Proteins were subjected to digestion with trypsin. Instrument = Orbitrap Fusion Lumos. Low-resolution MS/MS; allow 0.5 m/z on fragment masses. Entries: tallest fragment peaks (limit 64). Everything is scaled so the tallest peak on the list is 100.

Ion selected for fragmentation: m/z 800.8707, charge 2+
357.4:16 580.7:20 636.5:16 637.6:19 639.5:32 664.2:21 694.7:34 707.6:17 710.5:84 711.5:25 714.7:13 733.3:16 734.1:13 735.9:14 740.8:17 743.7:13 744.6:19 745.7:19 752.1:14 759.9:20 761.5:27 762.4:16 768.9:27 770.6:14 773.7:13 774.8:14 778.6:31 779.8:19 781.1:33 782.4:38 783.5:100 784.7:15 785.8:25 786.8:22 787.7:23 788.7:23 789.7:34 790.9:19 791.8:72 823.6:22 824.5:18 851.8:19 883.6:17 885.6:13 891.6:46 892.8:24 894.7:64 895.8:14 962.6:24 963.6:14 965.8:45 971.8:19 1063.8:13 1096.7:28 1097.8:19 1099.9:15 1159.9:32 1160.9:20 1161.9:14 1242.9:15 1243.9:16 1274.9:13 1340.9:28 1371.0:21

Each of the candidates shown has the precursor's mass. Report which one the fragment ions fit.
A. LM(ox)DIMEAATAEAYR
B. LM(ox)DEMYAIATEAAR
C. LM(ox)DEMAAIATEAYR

It's C: LM(ox)DEMAAIATEAYR.

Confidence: 90%
Also possible: LMDEM(ox)AAIATEAYR (confidence 5%)
Fragment matches under the best match: 636.5 [b5], 639.5 [y5], 707.6 [b6], 710.5 [y6], 711.5 [y6 13C], 744.6 [y13++], 778.6 [b7], 791.8 [prec-H2O++], 823.6 [y7], 891.6 [b8], 892.8 [b8 13C], 894.7 [y8], 895.8 [y8 13C], 962.6 [b9], 963.6 [b9 13C], 965.8 [y9], 1063.8 [b10], 1096.7 [y10], 1097.8 [y10 13C], 1340.9 [y12]